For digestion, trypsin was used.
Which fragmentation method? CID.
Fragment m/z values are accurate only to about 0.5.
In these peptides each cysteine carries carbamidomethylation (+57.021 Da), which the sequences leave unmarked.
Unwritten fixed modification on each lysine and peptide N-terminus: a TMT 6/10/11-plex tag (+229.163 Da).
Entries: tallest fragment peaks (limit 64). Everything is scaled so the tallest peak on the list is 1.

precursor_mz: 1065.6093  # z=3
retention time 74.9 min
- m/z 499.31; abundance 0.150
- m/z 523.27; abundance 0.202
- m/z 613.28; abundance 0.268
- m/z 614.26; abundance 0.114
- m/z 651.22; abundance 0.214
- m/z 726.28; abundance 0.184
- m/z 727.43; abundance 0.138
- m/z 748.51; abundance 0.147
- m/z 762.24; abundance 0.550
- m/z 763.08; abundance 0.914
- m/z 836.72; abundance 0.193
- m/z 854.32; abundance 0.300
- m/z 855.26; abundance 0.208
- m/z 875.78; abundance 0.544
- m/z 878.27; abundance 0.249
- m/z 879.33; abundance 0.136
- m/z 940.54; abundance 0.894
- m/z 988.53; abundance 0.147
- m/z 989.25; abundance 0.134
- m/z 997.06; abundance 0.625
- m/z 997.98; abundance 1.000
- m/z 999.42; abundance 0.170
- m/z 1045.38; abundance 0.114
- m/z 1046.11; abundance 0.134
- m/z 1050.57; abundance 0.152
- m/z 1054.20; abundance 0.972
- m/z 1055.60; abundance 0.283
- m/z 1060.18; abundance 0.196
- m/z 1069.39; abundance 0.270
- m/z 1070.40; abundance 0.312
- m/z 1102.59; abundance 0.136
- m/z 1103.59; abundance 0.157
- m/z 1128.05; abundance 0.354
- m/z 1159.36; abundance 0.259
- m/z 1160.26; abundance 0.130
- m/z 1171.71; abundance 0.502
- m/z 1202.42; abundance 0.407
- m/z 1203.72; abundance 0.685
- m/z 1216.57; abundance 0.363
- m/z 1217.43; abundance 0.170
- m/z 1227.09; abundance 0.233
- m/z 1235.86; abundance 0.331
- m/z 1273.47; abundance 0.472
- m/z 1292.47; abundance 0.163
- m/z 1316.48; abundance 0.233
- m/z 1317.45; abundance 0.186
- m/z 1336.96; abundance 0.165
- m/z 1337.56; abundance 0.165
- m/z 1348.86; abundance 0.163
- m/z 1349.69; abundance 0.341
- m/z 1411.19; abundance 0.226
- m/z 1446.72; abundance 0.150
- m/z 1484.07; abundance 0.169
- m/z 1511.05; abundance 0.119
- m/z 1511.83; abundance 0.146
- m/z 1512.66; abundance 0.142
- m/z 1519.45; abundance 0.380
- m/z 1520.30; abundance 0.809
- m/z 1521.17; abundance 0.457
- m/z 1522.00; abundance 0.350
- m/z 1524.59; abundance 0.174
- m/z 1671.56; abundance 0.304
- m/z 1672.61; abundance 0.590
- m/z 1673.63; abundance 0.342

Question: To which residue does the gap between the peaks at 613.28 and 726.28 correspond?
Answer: The peaks are 113.00 apart, matching leucine or isoleucine (L/I) with residue mass 113.08.

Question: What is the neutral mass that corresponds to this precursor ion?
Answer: It is 3193.806 Da, since (m/z − 1.00728) × 3 gives that value.

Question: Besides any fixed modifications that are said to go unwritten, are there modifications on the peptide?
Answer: Nope.

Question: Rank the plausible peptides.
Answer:
#1 GLVNLQSGAPKPEENPNLNIQFK [99%]

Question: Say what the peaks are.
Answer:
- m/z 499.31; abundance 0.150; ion b3
- m/z 523.27; abundance 0.202; ion y2
- m/z 613.28; abundance 0.268; ion b4
- m/z 614.26; abundance 0.114; ion b4 13C
- m/z 651.22; abundance 0.214; ion y3
- m/z 726.28; abundance 0.184; ion b5
- m/z 727.43; abundance 0.138; ion unassigned
- m/z 748.51; abundance 0.147; ion unassigned
- m/z 762.24; abundance 0.550; ion b11 2+
- m/z 763.08; abundance 0.914; ion unassigned
- m/z 836.72; abundance 0.193; ion y12 2+
- m/z 854.32; abundance 0.300; ion b6
- m/z 855.26; abundance 0.208; ion b6 13C
- m/z 875.78; abundance 0.544; ion b13 2+
- m/z 878.27; abundance 0.249; ion y5
- m/z 879.33; abundance 0.136; ion y5 13C
- m/z 940.54; abundance 0.894; ion unassigned
- m/z 988.53; abundance 0.147; ion unassigned
- m/z 989.25; abundance 0.134; ion unassigned
- m/z 997.06; abundance 0.625; ion b15 2+
- m/z 997.98; abundance 1.000; ion unassigned
- m/z 999.42; abundance 0.170; ion unassigned
- m/z 1045.38; abundance 0.114; ion b16 2+
- m/z 1046.11; abundance 0.134; ion unassigned
- m/z 1050.57; abundance 0.152; ion unassigned
- m/z 1054.20; abundance 0.972; ion unassigned
- m/z 1055.60; abundance 0.283; ion unassigned
- m/z 1060.18; abundance 0.196; ion unassigned
- m/z 1069.39; abundance 0.270; ion b9
- m/z 1070.40; abundance 0.312; ion unassigned
- m/z 1102.59; abundance 0.136; ion b17 2+
- m/z 1103.59; abundance 0.157; ion unassigned
- m/z 1128.05; abundance 0.354; ion y16 2+
- m/z 1159.36; abundance 0.259; ion b18 2+
- m/z 1160.26; abundance 0.130; ion unassigned
- m/z 1171.71; abundance 0.502; ion unassigned
- m/z 1202.42; abundance 0.407; ion y8
- m/z 1203.72; abundance 0.685; ion unassigned
- m/z 1216.57; abundance 0.363; ion b19 2+
- m/z 1217.43; abundance 0.170; ion unassigned
- m/z 1227.09; abundance 0.233; ion unassigned
- m/z 1235.86; abundance 0.331; ion unassigned
- m/z 1273.47; abundance 0.472; ion unassigned
- m/z 1292.47; abundance 0.163; ion unassigned
- m/z 1316.48; abundance 0.233; ion y9
- m/z 1317.45; abundance 0.186; ion y9 13C
- m/z 1336.96; abundance 0.165; ion b21 2+
- m/z 1337.56; abundance 0.165; ion unassigned
- m/z 1348.86; abundance 0.163; ion y20 2+
- m/z 1349.69; abundance 0.341; ion unassigned
- m/z 1411.19; abundance 0.226; ion unassigned
- m/z 1446.72; abundance 0.150; ion unassigned
- m/z 1484.07; abundance 0.169; ion unassigned
- m/z 1511.05; abundance 0.119; ion unassigned
- m/z 1511.83; abundance 0.146; ion unassigned
- m/z 1512.66; abundance 0.142; ion unassigned
- m/z 1519.45; abundance 0.380; ion unassigned
- m/z 1520.30; abundance 0.809; ion unassigned
- m/z 1521.17; abundance 0.457; ion unassigned
- m/z 1522.00; abundance 0.350; ion unassigned
- m/z 1524.59; abundance 0.174; ion unassigned
- m/z 1671.56; abundance 0.304; ion y12
- m/z 1672.61; abundance 0.590; ion unassigned
- m/z 1673.63; abundance 0.342; ion unassigned

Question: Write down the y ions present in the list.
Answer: y2, y3, y5, y8, y9, y12, y16 and y20.